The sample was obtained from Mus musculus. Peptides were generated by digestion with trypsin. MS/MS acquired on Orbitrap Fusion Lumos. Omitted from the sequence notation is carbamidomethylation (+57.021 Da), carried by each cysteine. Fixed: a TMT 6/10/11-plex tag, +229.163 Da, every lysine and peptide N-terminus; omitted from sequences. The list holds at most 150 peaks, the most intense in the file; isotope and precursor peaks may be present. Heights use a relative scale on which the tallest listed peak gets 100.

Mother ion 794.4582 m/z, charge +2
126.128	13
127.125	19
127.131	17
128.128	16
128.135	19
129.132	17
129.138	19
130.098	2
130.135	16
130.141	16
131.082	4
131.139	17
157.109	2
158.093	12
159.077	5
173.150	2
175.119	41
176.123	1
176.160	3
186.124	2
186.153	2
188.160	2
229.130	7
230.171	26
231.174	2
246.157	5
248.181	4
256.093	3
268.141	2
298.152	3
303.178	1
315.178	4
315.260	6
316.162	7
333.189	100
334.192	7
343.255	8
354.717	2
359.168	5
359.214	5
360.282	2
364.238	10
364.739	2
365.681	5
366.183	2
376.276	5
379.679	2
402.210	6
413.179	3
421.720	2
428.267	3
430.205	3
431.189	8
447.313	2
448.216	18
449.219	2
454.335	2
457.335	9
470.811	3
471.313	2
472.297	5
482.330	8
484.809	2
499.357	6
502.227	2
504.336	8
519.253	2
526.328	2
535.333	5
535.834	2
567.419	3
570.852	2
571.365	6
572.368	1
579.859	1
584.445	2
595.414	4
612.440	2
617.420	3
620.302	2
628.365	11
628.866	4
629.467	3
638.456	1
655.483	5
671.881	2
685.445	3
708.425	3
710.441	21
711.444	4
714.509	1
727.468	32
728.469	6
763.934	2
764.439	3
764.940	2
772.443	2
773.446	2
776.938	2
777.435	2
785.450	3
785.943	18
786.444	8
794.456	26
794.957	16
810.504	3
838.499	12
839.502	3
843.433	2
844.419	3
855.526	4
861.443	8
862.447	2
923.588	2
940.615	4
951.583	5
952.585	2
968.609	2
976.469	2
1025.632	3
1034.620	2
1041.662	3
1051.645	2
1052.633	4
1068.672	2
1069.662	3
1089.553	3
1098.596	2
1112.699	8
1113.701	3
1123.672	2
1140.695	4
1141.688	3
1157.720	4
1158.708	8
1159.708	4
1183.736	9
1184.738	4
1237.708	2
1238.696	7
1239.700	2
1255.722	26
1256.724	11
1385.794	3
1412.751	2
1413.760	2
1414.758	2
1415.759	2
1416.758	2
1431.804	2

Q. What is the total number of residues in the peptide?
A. A total of 12 residues.

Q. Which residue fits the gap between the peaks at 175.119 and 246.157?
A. They sit 71.038 apart, and that matches alanine (A) (residue mass 71.037).

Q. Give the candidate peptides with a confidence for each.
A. LRLDQLTAN(deam)SAR, 0.99

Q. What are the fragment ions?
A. reporter ion 126.128, reporter ion 127.125, reporter ion 127.131, reporter ion 128.128, reporter ion 128.135, reporter ion 129.132, reporter ion 129.138, reporter ion 130.135, reporter ion 130.141, int. SA-CO 131.082, reporter ion 131.139, y1-H2O 157.109, y1-NH3 158.093, int. SA 159.077, y1 175.119, y1 iso1 176.123, y2-NH3 229.130, cleaved tag 230.171, cleaved tag iso1 231.174, y2 246.157, y3-H2O 315.178, a1 315.260, y3-NH3 316.162, y3 333.189, y3 iso1 334.192, b1 343.255, y4-H2O 430.205, y4-NH3 431.189, y4 448.216, y4 iso1 449.219, b2-NH3 482.330, b6 2+ 484.809, b2 499.357, y5-NH3 502.227, y5 519.253, b7-H2O 2+ 526.328, b7 2+ 535.333, b7 2+ iso1 535.834, b8 2+ 570.852, a3 584.445, b3-NH3 595.414, b3 612.440, y6 620.302, b9 2+ 628.365, b9 2+ iso1 628.866, b10 2+ 671.881, b4-NH3 710.441, b4-NH3 iso1 711.444, b4 727.468, b4 iso1 728.469, precursor-H2O 2+ 785.450, precursor-NH3 2+ 785.943, precursor-NH3 2+ iso1 786.444, precursor 2+ 794.456, precursor 2+ iso1 794.957, b5-NH3 838.499, b5-NH3 iso1 839.502, y8-H2O 843.433, y8-NH3 844.419, b5 855.526, y8 861.443, y8 iso1 862.447, a6 940.615, b6-NH3 951.583, b6-NH3 iso1 952.585, b6 968.609, y9 976.469, a7 1041.662, b7-H2O 1051.645, b7-NH3 1052.633, b7 1069.662, y10 1089.553, a8 1112.699, a8 iso1 1113.701, b8-NH3 1123.672, b8 1140.695, b8 iso1 1141.688, b9-H2O 1237.708, b9-NH3 1238.696, b9-NH3 iso1 1239.700, b9 1255.722, b9 iso1 1256.724

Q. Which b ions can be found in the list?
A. b1, b2, b3, b4, b5, b6, b7, b8, b9 and b10.

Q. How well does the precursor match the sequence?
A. Theoretical m/z 794.4544; mass error +4.7 ppm.